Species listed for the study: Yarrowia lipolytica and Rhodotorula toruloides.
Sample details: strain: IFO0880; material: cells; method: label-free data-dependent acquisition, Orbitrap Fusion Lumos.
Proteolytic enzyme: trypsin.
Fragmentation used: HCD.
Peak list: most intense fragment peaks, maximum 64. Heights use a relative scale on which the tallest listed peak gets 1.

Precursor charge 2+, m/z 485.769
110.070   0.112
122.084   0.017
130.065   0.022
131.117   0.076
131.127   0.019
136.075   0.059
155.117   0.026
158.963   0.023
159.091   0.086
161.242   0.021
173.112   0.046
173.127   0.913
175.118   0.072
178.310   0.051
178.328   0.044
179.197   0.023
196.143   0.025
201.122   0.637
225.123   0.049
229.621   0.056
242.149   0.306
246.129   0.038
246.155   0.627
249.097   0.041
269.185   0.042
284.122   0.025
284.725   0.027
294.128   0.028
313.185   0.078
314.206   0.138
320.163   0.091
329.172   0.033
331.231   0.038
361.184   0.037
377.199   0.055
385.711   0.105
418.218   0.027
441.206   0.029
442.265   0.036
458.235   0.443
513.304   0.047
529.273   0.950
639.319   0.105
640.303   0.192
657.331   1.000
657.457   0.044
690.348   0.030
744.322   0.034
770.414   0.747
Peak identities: 175.118 y1 | 246.155 y2 | 361.184 y3 | 458.235 y4 | 229.621 y4^2 | 529.273 y5 | 657.331 y6 | 329.172 y6^2 | 770.414 y7 | 385.711 y7^2 | 201.122 b2 | 314.206 b3 | 442.265 b4 | 513.304 b5 | 441.206 y4-17 | 639.319 y6-18 | 640.303 y6-17 | 320.163 y6-18^2 | 377.199 y7-17^2 | 173.127 a2 | 242.149 internal-LQ | 284.122 internal-APD | 313.185 internal-LQA
Sequence: SLLQAPDAR
Estimated probability: 99%
Modifications: none
Monoisotopic mass: 969.5243 Da
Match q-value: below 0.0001
Neutral mass: 969.523 Da